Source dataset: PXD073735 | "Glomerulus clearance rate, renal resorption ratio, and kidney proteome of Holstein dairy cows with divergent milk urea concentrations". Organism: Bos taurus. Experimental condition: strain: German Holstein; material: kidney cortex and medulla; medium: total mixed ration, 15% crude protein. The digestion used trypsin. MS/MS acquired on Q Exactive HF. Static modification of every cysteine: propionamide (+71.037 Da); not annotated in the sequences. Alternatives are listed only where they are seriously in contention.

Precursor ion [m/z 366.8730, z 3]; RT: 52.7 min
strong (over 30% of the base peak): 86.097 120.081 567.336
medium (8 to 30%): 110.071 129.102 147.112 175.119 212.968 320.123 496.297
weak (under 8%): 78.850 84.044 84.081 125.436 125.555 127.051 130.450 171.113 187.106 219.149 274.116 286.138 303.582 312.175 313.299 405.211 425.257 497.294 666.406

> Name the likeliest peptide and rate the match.
1) LGDFVAALHR - 99%

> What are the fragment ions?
{"imm(L/I)": 86.097, "imm(H)": 110.071, "imm(F)": 120.081, "b2": 171.113, "y1": 175.119, "b3": 286.138, "y2": 312.175, "internal GDF": 320.123, "y3": 425.257, "y4": 496.297, "y5": 567.336, "y6": 666.406}

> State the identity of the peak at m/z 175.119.
The identity of the m/z 175.119 peak is y1: the last residue (R), charge 1+.